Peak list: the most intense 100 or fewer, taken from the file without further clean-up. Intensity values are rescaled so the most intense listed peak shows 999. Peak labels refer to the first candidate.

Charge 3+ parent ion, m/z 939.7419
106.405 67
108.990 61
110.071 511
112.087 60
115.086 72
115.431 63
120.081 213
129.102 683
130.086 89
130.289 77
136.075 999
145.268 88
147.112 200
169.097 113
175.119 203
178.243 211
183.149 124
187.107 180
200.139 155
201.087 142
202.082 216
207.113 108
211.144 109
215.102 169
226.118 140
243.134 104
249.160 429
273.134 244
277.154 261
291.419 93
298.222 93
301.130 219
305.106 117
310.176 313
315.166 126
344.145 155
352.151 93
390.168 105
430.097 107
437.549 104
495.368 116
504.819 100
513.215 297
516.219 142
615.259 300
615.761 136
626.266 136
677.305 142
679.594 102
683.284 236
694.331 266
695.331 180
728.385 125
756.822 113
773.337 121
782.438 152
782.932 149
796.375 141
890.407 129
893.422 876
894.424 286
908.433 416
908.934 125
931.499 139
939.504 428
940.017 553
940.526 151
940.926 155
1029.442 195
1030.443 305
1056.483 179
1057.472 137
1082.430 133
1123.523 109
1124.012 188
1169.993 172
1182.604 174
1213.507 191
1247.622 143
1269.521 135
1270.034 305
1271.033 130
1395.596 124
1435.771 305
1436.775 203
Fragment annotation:
147.112	y(1) +K
626.266	y(5)
683.284	y(6) +G
796.375	y(7) +L
893.422	y(8) +P
1056.483	y(9) +Y
301.130	b(2) +HY
516.219	b(4) +TN
513.215	b(9)++
615.259	b(11)++ +FG
129.102	y(1)-H2O
130.086	y(1)-NH3
1030.443	y(19)-H2O++
390.168	b(7)-H2O++
273.134	a(2)
110.071	H immonium
120.081	F immonium
136.075	Y immonium
615.761	b(11)++ isotope
894.424	y(8) isotope
Matches:
1. HYTNHSGNNFGVDNGFYPLGSC[+57.0215]TMK [90%]
Modifications: carbamidomethylation on C22
Molecular formula: C122H173N35O39S2
Precursor error: -1.2 ppm
Matched intensity: 37%
Bond coverage: 10 of 24
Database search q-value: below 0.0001
Measured neutral mass: 2816.204 Da

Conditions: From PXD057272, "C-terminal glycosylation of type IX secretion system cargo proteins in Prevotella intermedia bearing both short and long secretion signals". The sample was sourced from Prevotella intermedia ATCC 25611 = DSM 20706. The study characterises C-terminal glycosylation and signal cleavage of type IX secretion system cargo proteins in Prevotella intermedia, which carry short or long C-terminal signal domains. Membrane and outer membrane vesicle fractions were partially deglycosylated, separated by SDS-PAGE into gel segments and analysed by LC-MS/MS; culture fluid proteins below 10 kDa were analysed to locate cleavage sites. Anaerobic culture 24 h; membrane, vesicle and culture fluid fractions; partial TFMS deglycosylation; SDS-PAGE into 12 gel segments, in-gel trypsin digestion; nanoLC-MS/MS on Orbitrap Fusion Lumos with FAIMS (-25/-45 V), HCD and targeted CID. The sample: strain: ATCC 25611; medium: brain-heart infusion and tryptic soy broth with hemin, vitamin K and cysteine; time: 24 h growth. Protease for the digest: trypsin. Acquisition instrument: Orbitrap Fusion Lumos.